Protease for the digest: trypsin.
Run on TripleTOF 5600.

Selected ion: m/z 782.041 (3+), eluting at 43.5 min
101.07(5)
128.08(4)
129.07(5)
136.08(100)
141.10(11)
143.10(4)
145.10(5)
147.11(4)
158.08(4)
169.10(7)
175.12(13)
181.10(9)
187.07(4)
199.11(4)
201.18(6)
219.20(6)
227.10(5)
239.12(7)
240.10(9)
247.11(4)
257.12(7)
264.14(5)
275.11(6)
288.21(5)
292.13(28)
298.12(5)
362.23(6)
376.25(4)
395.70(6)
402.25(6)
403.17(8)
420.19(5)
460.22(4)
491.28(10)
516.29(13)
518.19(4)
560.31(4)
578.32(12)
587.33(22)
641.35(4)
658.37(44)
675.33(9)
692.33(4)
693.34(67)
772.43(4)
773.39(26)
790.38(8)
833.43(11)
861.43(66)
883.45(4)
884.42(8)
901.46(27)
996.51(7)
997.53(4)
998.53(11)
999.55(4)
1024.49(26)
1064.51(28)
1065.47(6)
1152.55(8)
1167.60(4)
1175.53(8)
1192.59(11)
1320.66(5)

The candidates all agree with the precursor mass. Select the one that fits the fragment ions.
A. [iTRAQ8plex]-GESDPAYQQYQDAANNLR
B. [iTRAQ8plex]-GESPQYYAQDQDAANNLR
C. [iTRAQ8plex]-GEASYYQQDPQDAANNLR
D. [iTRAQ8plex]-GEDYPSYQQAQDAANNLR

The answer is A. Matching b and y ions: 17 for A, 10 for B, 10 for C and 10 for D.

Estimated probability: 99%
Peak assignments: immonium Q = 101.07; immonium Y = 136.08; int PA-CO = 141.10; int PA = 169.10; y1 = 175.12; int QQ = 257.12; int YQ-CO = 264.14; y2 = 288.21; int YQ = 292.13; b1 = 362.23; y3 = 402.25; int PAYQ = 460.22; b2 = 491.28; y4 = 516.29; y5 = 587.33; y6 = 658.37; b4-H2O = 675.33; b4 = 693.34; y7 = 773.39; b5 = 790.38; a6 = 833.43; b6 = 861.43; y8-H2O = 883.45; y8-NH3 = 884.42; y8 = 901.46; a7 = 996.51; b7 = 1024.49; y9 = 1064.51; b8 = 1152.55; y10-NH3 = 1175.53; y10 = 1192.59